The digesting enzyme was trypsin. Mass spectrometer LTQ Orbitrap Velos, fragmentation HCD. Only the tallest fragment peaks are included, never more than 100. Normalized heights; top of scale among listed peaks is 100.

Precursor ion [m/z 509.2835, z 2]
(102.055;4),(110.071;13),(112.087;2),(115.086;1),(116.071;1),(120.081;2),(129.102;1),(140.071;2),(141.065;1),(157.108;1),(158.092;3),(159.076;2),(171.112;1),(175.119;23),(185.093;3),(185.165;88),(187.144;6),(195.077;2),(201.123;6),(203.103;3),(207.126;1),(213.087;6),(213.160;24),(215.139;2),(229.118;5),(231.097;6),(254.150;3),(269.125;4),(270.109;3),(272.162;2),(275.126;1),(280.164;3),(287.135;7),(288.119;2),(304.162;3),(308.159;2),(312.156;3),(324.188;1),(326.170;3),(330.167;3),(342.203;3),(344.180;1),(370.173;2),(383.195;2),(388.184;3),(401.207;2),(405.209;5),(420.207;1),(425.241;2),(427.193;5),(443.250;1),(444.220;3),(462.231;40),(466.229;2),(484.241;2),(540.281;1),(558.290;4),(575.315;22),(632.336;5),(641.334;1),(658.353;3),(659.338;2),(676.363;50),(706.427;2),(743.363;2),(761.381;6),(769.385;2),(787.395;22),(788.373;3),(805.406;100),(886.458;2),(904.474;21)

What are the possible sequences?
#1 LVETIGTER (0.99)

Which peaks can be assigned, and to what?
102.06,immonium E
112.09,immonium R-NH3
141.07,GT-H2O internal
157.11,y1-H2O
158.09,y1-NH3
159.08,GT internal
171.11,IG internal
175.12,y1
185.17,a2
187.14,TI-CO internal
201.12,VE-CO internal
203.10,ET-CO internal
213.09,ET-H2O internal
213.16,b2
215.14,TI internal
229.12,VE internal
231.10,ET internal
254.15,TIG-H2O internal
270.11,GTE-H2O internal
272.16,TIG internal
287.14,y2-NH3
288.12,GTE internal
304.16,y2
312.16,VET-H2O internal
324.19,b3-H2O
326.17,ETI-H2O internal
330.17,VET internal
342.20,b3
344.18,ETI internal
388.18,y3-NH3
401.21,ETIG internal
405.21,y3
425.24,b4-H2O
443.25,b4
444.22,y4-H2O
462.23,y4
558.29,y5-NH3
575.32,y5
658.35,y6-H2O
659.34,y6-NH3
676.36,y6
787.40,y7-H2O
788.37,y7-NH3
805.41,y7
886.46,y8-H2O
904.47,y8

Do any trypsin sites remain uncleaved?
No.

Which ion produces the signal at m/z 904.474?
The ion observed at m/z 904.474 is y8. It represents the last 8 residues (VETIGTER), charge 1+.

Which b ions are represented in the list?
b2, b3 and b4.